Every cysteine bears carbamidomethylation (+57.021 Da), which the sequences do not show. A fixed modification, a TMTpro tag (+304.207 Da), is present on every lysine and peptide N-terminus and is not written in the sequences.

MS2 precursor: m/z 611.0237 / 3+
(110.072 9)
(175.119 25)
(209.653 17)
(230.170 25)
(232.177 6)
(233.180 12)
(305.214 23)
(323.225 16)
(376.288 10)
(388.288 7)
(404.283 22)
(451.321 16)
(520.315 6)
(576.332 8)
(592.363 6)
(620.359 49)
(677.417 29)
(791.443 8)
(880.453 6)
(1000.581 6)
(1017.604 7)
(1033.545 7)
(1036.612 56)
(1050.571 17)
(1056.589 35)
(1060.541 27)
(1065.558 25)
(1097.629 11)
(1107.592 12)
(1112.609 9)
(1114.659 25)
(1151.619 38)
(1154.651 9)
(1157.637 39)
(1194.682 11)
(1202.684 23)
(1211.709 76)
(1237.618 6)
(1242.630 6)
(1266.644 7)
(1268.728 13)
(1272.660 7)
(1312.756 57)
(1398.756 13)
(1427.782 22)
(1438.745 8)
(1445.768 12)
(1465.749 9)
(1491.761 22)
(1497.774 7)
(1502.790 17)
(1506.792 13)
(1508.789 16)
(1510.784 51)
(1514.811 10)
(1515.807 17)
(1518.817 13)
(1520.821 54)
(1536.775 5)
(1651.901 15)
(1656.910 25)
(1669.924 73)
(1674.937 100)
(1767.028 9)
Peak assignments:
| m/z | ion |
|---|---|
| 451.321 | y1 +K |
| 677.417 | y3 +PE |
| 1017.604 | y6 +PSR |
| 1114.659 | y7 +P |
| 1211.709 | y8 +P |
| 1312.756 | y9 +T |
| 1427.782 | y10 +D |
| 404.283 | b1 +V |
| 620.359 | b3 +DT |
| 1154.651 | b8 |
| 1000.581 | y6-NH3 |
| 1097.629 | y7-NH3 |
| 1194.682 | y8-NH3 |
| 376.288 | a1 |
| 592.363 | a3 |
| 305.214 | intact tag |
Potential peptides:
  VDTPPPSRPEK - 0.99
Calculated monoisotopic mass: 1830.0496 Da | Mass error: -0.2 ppm | Explained intensity: 28% | Bond coverage: 7 of 10 | From protein: Collagen alpha-3(VI) chain (COL6A3, P12111) | Observed mass: 1830.049 Da

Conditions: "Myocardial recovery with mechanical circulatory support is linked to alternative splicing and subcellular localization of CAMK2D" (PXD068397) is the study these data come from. The sample is from Homo sapiens. The proteins were cleaved with trypsin. Which instrument? Q Exactive HF-X. The peak lists were processed by MaxQuant, which moves fragments of known charge to their 1+ m/z.